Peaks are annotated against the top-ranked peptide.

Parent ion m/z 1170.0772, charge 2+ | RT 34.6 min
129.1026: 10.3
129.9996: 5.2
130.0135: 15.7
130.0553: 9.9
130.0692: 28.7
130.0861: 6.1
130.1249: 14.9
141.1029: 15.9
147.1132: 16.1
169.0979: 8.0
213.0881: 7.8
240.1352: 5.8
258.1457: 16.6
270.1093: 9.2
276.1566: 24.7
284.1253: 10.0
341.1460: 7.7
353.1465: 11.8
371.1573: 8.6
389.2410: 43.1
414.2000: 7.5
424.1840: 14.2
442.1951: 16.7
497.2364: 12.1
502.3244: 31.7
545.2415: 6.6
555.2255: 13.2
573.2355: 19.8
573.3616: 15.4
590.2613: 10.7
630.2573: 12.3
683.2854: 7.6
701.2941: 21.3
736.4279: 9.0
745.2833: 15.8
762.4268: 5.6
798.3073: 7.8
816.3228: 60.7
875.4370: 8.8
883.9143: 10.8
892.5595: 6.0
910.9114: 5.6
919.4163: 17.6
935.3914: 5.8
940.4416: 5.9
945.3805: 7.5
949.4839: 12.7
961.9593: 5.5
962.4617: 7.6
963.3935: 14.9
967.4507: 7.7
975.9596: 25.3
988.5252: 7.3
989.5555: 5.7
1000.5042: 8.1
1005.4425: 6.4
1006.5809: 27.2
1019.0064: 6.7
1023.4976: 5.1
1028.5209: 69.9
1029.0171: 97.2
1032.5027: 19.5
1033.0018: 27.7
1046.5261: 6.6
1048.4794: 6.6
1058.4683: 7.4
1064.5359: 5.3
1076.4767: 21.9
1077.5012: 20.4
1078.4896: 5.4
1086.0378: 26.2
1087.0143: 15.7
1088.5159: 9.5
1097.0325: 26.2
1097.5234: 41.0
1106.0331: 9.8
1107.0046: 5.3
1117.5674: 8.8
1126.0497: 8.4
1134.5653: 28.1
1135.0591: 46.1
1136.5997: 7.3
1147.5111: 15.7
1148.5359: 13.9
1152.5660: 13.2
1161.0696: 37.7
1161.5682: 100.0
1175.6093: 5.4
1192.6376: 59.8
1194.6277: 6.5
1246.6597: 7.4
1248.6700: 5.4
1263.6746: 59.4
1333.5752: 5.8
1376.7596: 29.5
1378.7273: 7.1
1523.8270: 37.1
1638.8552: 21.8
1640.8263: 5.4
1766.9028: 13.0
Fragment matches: y1 +K (147.1132), y2 +E (276.1566), y3 +L (389.2410), y4 +L (502.3244), y5 +A (573.3616), y6 +Y (736.4279), y8 +NR (1006.5809), y10 +GE (1192.6376), y11 +A (1263.6746), y12 +L (1376.7596), y13 +F (1523.8270), y14 +D (1638.8552), y15 +Q (1766.9028), y16^2 +M (949.4839), y18^2 +GT (1028.5209), y19^2 +D (1086.0378), y20^2 +P (1134.5653), b2 +AP (169.0979), b3 +D (284.1253), b4 +G (341.1460), b5 +T (442.1951), b6 +M (573.2355), b7 +Q (701.2941), b8 +D (816.3228), b9 +F (963.3935), b10 +L (1076.4767), b11 +A (1147.5111), b13 +GE (1333.5752), b17^2 (919.4163), b18^2 +L (975.9596), b19^2 +L (1032.5027), b20^2 +E (1097.0325), y1-H2O (129.1026), y1-NH3 (130.0861), y2-H2O (258.1457), y8-NH3 (989.5555), y10-NH3 (1175.6093), y11-NH3 (1246.6597), y20-NH3^2 (1126.0497), b5-H2O (424.1840), b6-H2O (555.2255), b7-H2O (683.2854), b8-H2O (798.3073), b9-H2O (945.3805), b10-H2O (1058.4683), b17-NH3^2 (910.9114), b18-NH3^2 (967.4507), b19-H2O^2 (1023.4976), b20-NH3^2 (1088.5159), a2 (141.1029), a5 (414.2000), a6 (545.2415), a9 (935.3914), a10 (1048.4794), prec-H2O^2 (1161.0696), prec-NH3^2 (1161.5682), PD internal (213.0881), PDG internal (270.1093), PDGT internal (371.1573), PDGTMQ internal (630.2573), y18^2 M+1 (1029.0171), b19^2 M+1 (1033.0018), y20^2 M+1 (1135.0591)
Putative peptide: APDGTMQDFLAGENRYALLEK
P(correct): 0.99
PTMs: none; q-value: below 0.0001; Order not shown by the fragments: G12-E13, N14-R15

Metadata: Species listed for the study: Nitratidesulfovibrio vulgaris str. Hildenborough and Methanococcus maripaludis S2. Sample details: material: whole cells; medium: CCMA medium, anaerobic, 37 °C; time: stationary phase. The proteins were cleaved with trypsin. Data were collected with HCD fragmentation on Orbitrap Exploris 480.